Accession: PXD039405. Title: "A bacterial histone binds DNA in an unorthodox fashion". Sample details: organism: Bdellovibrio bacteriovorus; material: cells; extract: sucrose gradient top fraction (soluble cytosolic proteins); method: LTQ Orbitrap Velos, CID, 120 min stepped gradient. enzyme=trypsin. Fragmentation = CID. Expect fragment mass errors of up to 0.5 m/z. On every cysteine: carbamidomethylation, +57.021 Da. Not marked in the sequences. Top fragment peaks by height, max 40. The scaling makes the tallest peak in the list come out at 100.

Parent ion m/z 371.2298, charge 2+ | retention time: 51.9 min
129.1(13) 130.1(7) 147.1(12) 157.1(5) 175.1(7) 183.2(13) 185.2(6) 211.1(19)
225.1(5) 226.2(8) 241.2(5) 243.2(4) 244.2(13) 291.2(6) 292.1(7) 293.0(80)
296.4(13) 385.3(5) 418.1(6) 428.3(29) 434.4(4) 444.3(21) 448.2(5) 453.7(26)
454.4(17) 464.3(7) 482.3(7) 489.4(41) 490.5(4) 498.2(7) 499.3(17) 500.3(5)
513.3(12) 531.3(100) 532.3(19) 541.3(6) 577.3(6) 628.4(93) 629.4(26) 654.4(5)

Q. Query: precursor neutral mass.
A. Evaluating 2 × (m/z − 1.00728) gives 740.445 Da.

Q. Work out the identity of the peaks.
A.
129.1,y1-H2O+
147.1,y1+
183.2,a2+
211.1,b2+
226.2,y2-H2O+
244.2,y2+
385.3,b4+
444.3,y4+
498.2,b5+
513.3,y5-H2O+
531.3,y5+
532.3,y5+ isotope
577.3,b6-H2O+
628.4,y6+
629.4,y6+ isotope

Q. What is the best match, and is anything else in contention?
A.
1. LPSSLPK, 99%

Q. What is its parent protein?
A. SPOR domain-containing protein (AZI86_03575, A0A150WP96, Bdellovibrio bacteriovorus), residues 190 to 196 (shared; other genes: 3).

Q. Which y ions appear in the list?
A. y1, y2, y4, y5 and y6.